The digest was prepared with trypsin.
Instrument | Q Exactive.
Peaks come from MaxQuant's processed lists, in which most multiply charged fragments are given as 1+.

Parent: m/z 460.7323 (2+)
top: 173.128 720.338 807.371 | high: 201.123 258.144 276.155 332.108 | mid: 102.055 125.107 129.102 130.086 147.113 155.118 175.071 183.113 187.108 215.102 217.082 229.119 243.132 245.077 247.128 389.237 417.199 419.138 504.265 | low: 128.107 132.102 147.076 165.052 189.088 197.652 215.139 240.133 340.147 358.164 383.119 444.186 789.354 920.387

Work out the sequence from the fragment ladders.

The precursor m/z of 460.7323 at charge 2+ translates to a neutral mass of 919.450 Da.

The y ladder begins at 19.018 (water plus a proton) and is read from the C-terminus:
y1 147.113: +128.095 = K
y2 276.155: +129.042 = E
y3 389.237: +113.082 = L/I
y4 504.265: +115.028 = D
y6 720.338: +216.073 = tentatively D + T, or E + S, order unknown
y7 807.371: +87.033 = S
Subtract the last y ion from the whole peptide (MH+): 113.09 = L/I

b ions, from the N-terminus, starting at a proton (1.007):
b2 201.123: +200.116 = tentatively L/I + S, or T + V, order unknown
b4 417.199: +216.076 = tentatively D + T, or E + S, order unknown

What the steps support is LS[gap 216.076]DLEK; they leave the rest open. L is written for L/I.

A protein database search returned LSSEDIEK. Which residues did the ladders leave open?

216.076: SE, 216.075 by calculation
Peptide mass: 919.450 Da (calculated).

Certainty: high
Labelled peaks: 147.113 (y1+) | 276.155 (y2+) | 389.237 (y3+) | 504.265 (y4+) | 720.338 (y6+) | 807.371 (y7+) | 201.123 (b2+) | 417.199 (b4+) | 129.102 (y1-H2O+) | 130.086 (y1-NH3+) | 258.144 (y2-H2O+) | 789.354 (y7-H2O+) | 183.113 (b2-H2O+) | 173.128 (a2+) | 147.076 (internal-SS-CO) | 175.071 (internal-SS) | 189.088 (internal-SE-CO) | 215.139 (internal-IE-CO) | 217.082 (internal-SE) | 229.119 (internal-DI) | 243.132 (internal-IE) | 245.077 (internal-ED) | 332.108 (internal-SED) | 419.138 (internal-SSED) | 102.055 (immonium E)